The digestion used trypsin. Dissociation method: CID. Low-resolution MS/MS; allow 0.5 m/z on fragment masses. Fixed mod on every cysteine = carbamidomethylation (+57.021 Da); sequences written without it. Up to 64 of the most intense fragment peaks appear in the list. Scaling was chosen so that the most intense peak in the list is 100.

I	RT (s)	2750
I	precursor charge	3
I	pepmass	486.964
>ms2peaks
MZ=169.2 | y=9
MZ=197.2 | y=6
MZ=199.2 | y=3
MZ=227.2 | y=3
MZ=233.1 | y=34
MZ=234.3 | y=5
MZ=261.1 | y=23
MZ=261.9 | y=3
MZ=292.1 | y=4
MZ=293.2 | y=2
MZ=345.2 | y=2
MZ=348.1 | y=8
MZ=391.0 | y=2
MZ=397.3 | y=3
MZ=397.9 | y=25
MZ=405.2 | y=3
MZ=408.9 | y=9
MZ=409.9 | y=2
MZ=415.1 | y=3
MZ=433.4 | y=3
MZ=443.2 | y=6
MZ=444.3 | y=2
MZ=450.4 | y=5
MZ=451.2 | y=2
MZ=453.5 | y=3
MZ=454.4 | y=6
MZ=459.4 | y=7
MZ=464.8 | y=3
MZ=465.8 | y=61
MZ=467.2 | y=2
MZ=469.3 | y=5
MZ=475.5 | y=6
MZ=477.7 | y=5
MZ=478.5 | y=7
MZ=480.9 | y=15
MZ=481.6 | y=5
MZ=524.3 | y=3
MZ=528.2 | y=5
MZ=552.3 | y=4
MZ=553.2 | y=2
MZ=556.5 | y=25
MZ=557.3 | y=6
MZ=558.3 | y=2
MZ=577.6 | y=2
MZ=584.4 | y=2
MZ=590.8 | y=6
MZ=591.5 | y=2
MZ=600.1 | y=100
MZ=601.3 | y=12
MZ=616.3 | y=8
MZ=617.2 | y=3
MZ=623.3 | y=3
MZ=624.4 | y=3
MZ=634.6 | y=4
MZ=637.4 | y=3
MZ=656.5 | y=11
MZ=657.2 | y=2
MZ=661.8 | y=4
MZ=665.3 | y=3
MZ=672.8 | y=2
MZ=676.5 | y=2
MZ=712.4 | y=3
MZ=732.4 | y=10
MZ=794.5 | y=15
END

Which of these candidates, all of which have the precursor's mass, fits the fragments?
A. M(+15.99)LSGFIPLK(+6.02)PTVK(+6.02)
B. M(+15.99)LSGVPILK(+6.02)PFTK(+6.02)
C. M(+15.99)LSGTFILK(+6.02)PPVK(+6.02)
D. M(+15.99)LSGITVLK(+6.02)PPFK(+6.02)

Candidate A. Match counts for b and y ions: 15 for A, 10 for B, 8 for C and 9 for D.

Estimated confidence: firm
Annotation: 584.4 y(5); 794.5 y(7); 397.9 y(7)²⁺; 556.5 y(10)²⁺; 600.1 y(11)²⁺; 656.5 y(12)²⁺; 261.1 b(2); 348.1 b(3); 405.2 b(4); 552.3 b(5); 665.3 b(6); 233.1 a(2); 480.9 prec-H2O³⁺